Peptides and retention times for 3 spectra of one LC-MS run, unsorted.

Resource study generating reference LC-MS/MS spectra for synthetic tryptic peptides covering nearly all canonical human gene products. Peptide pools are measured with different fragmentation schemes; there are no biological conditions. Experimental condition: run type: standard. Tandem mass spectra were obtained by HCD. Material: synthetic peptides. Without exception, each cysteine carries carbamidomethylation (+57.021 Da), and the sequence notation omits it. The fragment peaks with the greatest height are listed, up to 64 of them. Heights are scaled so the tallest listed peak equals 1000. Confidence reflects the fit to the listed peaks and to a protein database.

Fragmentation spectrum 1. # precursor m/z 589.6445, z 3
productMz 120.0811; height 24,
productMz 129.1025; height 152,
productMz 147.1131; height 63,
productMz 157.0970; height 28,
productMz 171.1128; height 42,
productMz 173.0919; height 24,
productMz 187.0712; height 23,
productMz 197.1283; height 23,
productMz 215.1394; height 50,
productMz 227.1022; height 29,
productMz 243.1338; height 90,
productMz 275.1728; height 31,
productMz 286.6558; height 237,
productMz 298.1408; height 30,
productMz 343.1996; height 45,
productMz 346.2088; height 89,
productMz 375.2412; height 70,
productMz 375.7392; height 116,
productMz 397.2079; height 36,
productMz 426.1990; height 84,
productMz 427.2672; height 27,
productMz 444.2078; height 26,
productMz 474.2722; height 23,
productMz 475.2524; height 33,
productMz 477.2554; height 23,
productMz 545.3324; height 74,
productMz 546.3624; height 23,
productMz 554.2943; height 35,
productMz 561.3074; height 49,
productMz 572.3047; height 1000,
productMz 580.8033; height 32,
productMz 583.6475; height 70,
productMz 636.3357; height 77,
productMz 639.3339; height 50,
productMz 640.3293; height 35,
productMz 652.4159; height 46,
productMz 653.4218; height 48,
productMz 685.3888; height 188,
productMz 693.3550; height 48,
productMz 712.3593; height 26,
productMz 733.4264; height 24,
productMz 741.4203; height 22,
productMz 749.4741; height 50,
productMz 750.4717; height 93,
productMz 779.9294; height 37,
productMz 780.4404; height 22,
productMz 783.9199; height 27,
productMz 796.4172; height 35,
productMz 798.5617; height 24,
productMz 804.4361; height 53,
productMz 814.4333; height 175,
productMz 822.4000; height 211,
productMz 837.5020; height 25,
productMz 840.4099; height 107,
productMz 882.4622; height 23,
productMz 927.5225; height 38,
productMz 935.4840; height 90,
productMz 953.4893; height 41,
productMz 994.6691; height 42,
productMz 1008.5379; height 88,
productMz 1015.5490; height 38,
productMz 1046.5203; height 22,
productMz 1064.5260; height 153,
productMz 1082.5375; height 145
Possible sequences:
#1 EADKPLGELEIPEAQK: very strong
Annotated peaks:
productMz 120.0811; height 24; annotation none,
productMz 129.1025; height 152; annotation y1-18,
productMz 147.1131; height 63; annotation y1,
productMz 157.0970; height 28; annotation none,
productMz 171.1128; height 42; annotation internal LG,
productMz 173.0919; height 24; annotation a2,
productMz 187.0712; height 23; annotation internal AD,
productMz 197.1283; height 23; annotation none,
productMz 215.1394; height 50; annotation internal EL-28,
productMz 227.1022; height 29; annotation internal PE,
productMz 243.1338; height 90; annotation internal EL,
productMz 275.1728; height 31; annotation y2,
productMz 286.6558; height 237; annotation y5(2+),
productMz 298.1408; height 30; annotation internal PEA,
productMz 343.1996; height 45; annotation y6(2+),
productMz 346.2088; height 89; annotation y3,
productMz 375.2412; height 70; annotation none,
productMz 375.7392; height 116; annotation none,
productMz 397.2079; height 36; annotation internal PLGE,
productMz 426.1990; height 84; annotation b4-18,
productMz 427.2672; height 27; annotation none,
productMz 444.2078; height 26; annotation b4,
productMz 474.2722; height 23; annotation none,
productMz 475.2524; height 33; annotation y4,
productMz 477.2554; height 23; annotation b9(2+),
productMz 545.3324; height 74; annotation none,
productMz 546.3624; height 23; annotation none,
productMz 554.2943; height 35; annotation y5-18,
productMz 561.3074; height 49; annotation none,
productMz 572.3047; height 1000; annotation y5,
productMz 580.8033; height 32; annotation none,
productMz 583.6475; height 70; annotation p-18(3+),
productMz 636.3357; height 77; annotation b6-18,
productMz 639.3339; height 50; annotation internal PLGELE,
productMz 640.3293; height 35; annotation none,
productMz 652.4159; height 46; annotation none,
productMz 653.4218; height 48; annotation none,
productMz 685.3888; height 188; annotation y6,
productMz 693.3550; height 48; annotation b7-18,
productMz 712.3593; height 26; annotation none,
productMz 733.4264; height 24; annotation none,
productMz 741.4203; height 22; annotation none,
productMz 749.4741; height 50; annotation none,
productMz 750.4717; height 93; annotation none,
productMz 779.9294; height 37; annotation none,
productMz 780.4404; height 22; annotation none,
productMz 783.9199; height 27; annotation y14(2+),
productMz 796.4172; height 35; annotation y7-18,
productMz 798.5617; height 24; annotation none,
productMz 804.4361; height 53; annotation none,
productMz 814.4333; height 175; annotation y7,
productMz 822.4000; height 211; annotation b8-18,
productMz 837.5020; height 25; annotation none,
productMz 840.4099; height 107; annotation b8,
productMz 882.4622; height 23; annotation none,
productMz 927.5225; height 38; annotation y8,
productMz 935.4840; height 90; annotation b9-18,
productMz 953.4893; height 41; annotation b9,
productMz 994.6691; height 42; annotation none,
productMz 1008.5379; height 88; annotation none,
productMz 1015.5490; height 38; annotation none,
productMz 1046.5203; height 22; annotation none,
productMz 1064.5260; height 153; annotation b10-18,
productMz 1082.5375; height 145; annotation b10
RT: 35.8 min

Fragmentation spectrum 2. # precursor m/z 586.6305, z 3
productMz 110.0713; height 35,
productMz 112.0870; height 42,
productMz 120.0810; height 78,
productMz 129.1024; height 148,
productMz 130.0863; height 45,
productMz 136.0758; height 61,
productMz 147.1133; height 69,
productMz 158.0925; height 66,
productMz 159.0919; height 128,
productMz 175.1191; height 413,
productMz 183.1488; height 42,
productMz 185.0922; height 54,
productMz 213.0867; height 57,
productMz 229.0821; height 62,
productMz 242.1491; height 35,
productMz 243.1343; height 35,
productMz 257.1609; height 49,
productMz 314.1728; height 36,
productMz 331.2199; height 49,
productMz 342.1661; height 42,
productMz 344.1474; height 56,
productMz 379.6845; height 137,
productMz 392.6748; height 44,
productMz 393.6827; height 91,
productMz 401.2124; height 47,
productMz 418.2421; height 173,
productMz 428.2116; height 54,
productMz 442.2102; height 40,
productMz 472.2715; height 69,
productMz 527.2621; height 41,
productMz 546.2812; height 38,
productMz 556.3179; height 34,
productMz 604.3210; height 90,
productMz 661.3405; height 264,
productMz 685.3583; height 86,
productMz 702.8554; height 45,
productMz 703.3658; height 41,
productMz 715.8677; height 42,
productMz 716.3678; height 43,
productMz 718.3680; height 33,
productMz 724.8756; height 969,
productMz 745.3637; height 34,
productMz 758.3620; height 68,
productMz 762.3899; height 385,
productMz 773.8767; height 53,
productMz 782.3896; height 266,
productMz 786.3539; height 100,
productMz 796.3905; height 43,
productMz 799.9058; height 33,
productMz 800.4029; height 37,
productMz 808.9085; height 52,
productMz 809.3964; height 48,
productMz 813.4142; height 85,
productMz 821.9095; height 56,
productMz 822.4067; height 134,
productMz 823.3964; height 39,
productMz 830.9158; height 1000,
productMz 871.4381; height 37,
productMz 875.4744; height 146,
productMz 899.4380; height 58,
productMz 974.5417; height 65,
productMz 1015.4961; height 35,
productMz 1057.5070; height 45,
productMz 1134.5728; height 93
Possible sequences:
#1 PPDGTRCVITGWGSVR: very strong
Annotated peaks:
productMz 110.0713; height 35; annotation none,
productMz 112.0870; height 42; annotation immonium R-17,
productMz 120.0810; height 78; annotation none,
productMz 129.1024; height 148; annotation none,
productMz 130.0863; height 45; annotation none,
productMz 136.0758; height 61; annotation none,
productMz 147.1133; height 69; annotation none,
productMz 158.0925; height 66; annotation y1-17,
productMz 159.0919; height 128; annotation immonium W,
productMz 175.1191; height 413; annotation y1,
productMz 183.1488; height 42; annotation none,
productMz 185.0922; height 54; annotation internal PD-28,
productMz 213.0867; height 57; annotation internal PD,
productMz 229.0821; height 62; annotation none,
productMz 242.1491; height 35; annotation none,
productMz 243.1343; height 35; annotation none,
productMz 257.1609; height 49; annotation y2-17,
productMz 314.1728; height 36; annotation none,
productMz 331.2199; height 49; annotation none,
productMz 342.1661; height 42; annotation none,
productMz 344.1474; height 56; annotation none,
productMz 379.6845; height 137; annotation none,
productMz 392.6748; height 44; annotation b7(2+),
productMz 393.6827; height 91; annotation none,
productMz 401.2124; height 47; annotation y4-17,
productMz 418.2421; height 173; annotation y4,
productMz 428.2116; height 54; annotation none,
productMz 442.2102; height 40; annotation b8(2+),
productMz 472.2715; height 69; annotation none,
productMz 527.2621; height 41; annotation none,
productMz 546.2812; height 38; annotation none,
productMz 556.3179; height 34; annotation none,
productMz 604.3210; height 90; annotation y5,
productMz 661.3405; height 264; annotation y6,
productMz 685.3583; height 86; annotation none,
productMz 702.8554; height 45; annotation none,
productMz 703.3658; height 41; annotation none,
productMz 715.8677; height 42; annotation y13-18(2+),
productMz 716.3678; height 43; annotation y13-17(2+),
productMz 718.3680; height 33; annotation none,
productMz 724.8756; height 969; annotation y13(2+),
productMz 745.3637; height 34; annotation y7-17,
productMz 758.3620; height 68; annotation none,
productMz 762.3899; height 385; annotation y7,
productMz 773.8767; height 53; annotation y14-17(2+),
productMz 782.3896; height 266; annotation y14(2+),
productMz 786.3539; height 100; annotation none,
productMz 796.3905; height 43; annotation none,
productMz 799.9058; height 33; annotation none,
productMz 800.4029; height 37; annotation none,
productMz 808.9085; height 52; annotation none,
productMz 809.3964; height 48; annotation none,
productMz 813.4142; height 85; annotation none,
productMz 821.9095; height 56; annotation y15-18(2+),
productMz 822.4067; height 134; annotation y15-17(2+),
productMz 823.3964; height 39; annotation none,
productMz 830.9158; height 1000; annotation y15(2+),
productMz 871.4381; height 37; annotation none,
productMz 875.4744; height 146; annotation y8,
productMz 899.4380; height 58; annotation none,
productMz 974.5417; height 65; annotation y9,
productMz 1015.4961; height 35; annotation none,
productMz 1057.5070; height 45; annotation none,
productMz 1134.5728; height 93; annotation y10
RT: 33.9 min

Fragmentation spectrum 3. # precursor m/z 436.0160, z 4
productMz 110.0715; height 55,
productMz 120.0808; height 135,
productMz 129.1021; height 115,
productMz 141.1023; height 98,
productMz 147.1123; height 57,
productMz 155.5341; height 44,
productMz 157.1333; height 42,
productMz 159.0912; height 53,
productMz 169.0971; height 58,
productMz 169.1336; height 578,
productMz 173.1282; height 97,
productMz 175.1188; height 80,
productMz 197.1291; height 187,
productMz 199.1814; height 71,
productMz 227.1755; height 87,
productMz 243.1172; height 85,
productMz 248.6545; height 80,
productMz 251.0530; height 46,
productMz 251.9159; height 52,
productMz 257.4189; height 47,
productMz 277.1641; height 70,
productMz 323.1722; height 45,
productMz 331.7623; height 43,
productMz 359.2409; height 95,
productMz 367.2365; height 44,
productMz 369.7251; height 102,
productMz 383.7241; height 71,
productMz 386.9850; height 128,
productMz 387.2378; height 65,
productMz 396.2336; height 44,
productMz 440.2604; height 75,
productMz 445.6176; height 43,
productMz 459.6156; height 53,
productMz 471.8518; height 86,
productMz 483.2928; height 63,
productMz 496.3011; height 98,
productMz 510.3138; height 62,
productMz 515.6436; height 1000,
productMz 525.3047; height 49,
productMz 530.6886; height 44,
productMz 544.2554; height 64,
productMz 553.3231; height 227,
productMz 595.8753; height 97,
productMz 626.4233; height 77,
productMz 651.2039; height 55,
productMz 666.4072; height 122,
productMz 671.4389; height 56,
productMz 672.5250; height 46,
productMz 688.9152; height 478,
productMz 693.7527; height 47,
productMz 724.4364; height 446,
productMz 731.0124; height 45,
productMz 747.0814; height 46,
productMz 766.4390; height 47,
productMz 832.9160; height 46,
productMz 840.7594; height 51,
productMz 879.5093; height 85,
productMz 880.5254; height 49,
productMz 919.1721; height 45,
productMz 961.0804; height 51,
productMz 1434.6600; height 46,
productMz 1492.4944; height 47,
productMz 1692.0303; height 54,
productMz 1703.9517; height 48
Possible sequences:
#1 PVPAWARALLLGHLAR: very strong
Annotated peaks:
productMz 110.0715; height 55; annotation immonium H,
productMz 120.0808; height 135; annotation none,
productMz 129.1021; height 115; annotation none,
productMz 141.1023; height 98; annotation internal PA-28,
productMz 147.1123; height 57; annotation none,
productMz 155.5341; height 44; annotation none,
productMz 157.1333; height 42; annotation none,
productMz 159.0912; height 53; annotation immonium W,
productMz 169.0971; height 58; annotation internal PA,
productMz 169.1336; height 578; annotation a2,
productMz 173.1282; height 97; annotation none,
productMz 175.1188; height 80; annotation y1,
productMz 197.1291; height 187; annotation b2,
productMz 199.1814; height 71; annotation internal LL-28,
productMz 227.1755; height 87; annotation internal LL,
productMz 243.1172; height 85; annotation none,
productMz 248.6545; height 80; annotation y4(2+),
productMz 251.0530; height 46; annotation none,
productMz 251.9159; height 52; annotation none,
productMz 257.4189; height 47; annotation none,
productMz 277.1641; height 70; annotation y5(2+),
productMz 323.1722; height 45; annotation none,
productMz 331.7623; height 43; annotation none,
productMz 359.2409; height 95; annotation y3,
productMz 367.2365; height 44; annotation none,
productMz 369.7251; height 102; annotation none,
productMz 383.7241; height 71; annotation none,
productMz 386.9850; height 128; annotation y14(4+),
productMz 387.2378; height 65; annotation y14(4+) M+1,
productMz 396.2336; height 44; annotation none,
productMz 440.2604; height 75; annotation none,
productMz 445.6176; height 43; annotation none,
productMz 459.6156; height 53; annotation y12(3+),
productMz 471.8518; height 86; annotation none,
productMz 483.2928; height 63; annotation y13(3+),
productMz 496.3011; height 98; annotation y4,
productMz 510.3138; height 62; annotation none,
productMz 515.6436; height 1000; annotation y14(3+),
productMz 525.3047; height 49; annotation none,
productMz 530.6886; height 44; annotation none,
productMz 544.2554; height 64; annotation none,
productMz 553.3231; height 227; annotation y5,
productMz 595.8753; height 97; annotation y11(2+),
productMz 626.4233; height 77; annotation none,
productMz 651.2039; height 55; annotation none,
productMz 666.4072; height 122; annotation y6,
productMz 671.4389; height 56; annotation none,
productMz 672.5250; height 46; annotation none,
productMz 688.9152; height 478; annotation y12(2+),
productMz 693.7527; height 47; annotation none,
productMz 724.4364; height 446; annotation y13(2+),
productMz 731.0124; height 45; annotation none,
productMz 747.0814; height 46; annotation none,
productMz 766.4390; height 47; annotation none,
productMz 832.9160; height 46; annotation none,
productMz 840.7594; height 51; annotation none,
productMz 879.5093; height 85; annotation none,
productMz 880.5254; height 49; annotation none,
productMz 919.1721; height 45; annotation none,
productMz 961.0804; height 51; annotation none,
productMz 1434.6600; height 46; annotation none,
productMz 1492.4944; height 47; annotation none,
productMz 1692.0303; height 54; annotation none,
productMz 1703.9517; height 48; annotation none
RT: 50.6 min